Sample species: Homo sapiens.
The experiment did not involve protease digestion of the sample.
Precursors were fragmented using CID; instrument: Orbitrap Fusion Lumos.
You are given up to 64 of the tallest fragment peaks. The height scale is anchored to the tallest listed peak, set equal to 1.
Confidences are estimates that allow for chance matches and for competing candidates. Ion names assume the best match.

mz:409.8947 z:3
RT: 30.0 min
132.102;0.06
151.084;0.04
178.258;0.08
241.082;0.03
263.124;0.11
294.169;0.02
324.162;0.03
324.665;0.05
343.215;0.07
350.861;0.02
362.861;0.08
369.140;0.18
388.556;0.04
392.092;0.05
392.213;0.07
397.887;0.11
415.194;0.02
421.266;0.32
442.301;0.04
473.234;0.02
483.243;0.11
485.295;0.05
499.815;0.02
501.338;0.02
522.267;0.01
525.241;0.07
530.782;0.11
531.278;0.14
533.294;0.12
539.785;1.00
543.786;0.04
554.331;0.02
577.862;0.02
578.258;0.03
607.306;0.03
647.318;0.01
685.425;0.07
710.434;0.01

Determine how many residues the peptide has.
10 residues long.

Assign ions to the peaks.
y_1+ 132.102
y_4+ 501.338
y_6+ 685.425
y_6++ 343.215
y_7++ 421.266
y_8++ 485.295
b_2-H2O+ 241.082
b_3-H2O+ 369.140
b_4-H2O+ 525.241
b_4-H2O++ 263.124
b_8-H2O++ 483.243
b_9-H2O++ 539.785
int(PSKQL) 554.331

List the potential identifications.
EEQRPSKQLL
Reliability: confident, 99%

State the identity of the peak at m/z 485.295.
The ion observed at m/z 485.295 is y_8++. It represents the last 8 residues (QRPSKQLL), charge 2+.